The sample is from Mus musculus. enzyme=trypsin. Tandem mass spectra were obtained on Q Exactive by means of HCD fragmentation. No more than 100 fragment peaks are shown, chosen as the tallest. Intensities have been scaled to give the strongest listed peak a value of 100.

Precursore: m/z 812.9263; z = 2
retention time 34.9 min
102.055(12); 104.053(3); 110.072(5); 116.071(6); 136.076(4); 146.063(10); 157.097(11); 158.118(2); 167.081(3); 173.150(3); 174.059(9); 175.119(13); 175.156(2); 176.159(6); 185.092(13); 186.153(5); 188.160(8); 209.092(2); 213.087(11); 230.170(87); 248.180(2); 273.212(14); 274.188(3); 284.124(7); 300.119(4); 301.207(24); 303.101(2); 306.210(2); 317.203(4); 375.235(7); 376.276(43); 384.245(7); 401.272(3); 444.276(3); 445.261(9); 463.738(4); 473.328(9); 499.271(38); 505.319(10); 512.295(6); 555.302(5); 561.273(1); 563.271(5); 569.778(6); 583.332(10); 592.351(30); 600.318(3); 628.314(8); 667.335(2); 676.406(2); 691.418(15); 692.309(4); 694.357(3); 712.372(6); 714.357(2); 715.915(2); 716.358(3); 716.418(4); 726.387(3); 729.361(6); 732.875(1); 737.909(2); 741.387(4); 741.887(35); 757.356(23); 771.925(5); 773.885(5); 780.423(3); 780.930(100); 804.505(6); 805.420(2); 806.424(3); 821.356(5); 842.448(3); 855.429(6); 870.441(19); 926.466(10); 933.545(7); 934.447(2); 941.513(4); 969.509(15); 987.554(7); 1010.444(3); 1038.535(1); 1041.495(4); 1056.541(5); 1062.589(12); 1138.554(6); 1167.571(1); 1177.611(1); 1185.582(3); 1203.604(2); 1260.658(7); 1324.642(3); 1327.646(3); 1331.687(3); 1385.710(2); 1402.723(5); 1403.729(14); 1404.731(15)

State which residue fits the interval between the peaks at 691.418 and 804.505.
That is a gap of 113.087, so it matches leucine or isoleucine (L/I) (residue mass 113.084).

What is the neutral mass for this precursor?
The value is 1623.838 Da, the product of (m/z − 1.00728) and 2.

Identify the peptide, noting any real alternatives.
1) (+229.16)-AM(+15.99)DEEIVSEK(+229.16) 99%

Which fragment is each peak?
* 102.055 = E immonium
* 104.053 = M immonium
* 230.170 = cleaved tag
* 273.212 = a1
* 301.207 = b1
* 376.276 = y1
* 384.245 = b2-64
* 499.271 = b3-64
* 505.319 = y2
* 563.271 = b3
* 592.351 = y3
* 628.314 = b4-64
* 691.418 = y4
* 692.309 = b4
* 757.356 = b5-64
* 780.930 = precursor-64^2+
* 804.505 = y5
* 821.356 = b5
* 870.441 = b6-64
* 933.545 = y6
* 934.447 = b6
* 969.509 = b7-64
* 1056.541 = b8-64
* 1062.589 = y7
* 1177.611 = y8
* 1185.582 = b9-64
* 1260.658 = y9-64
* 1324.642 = y9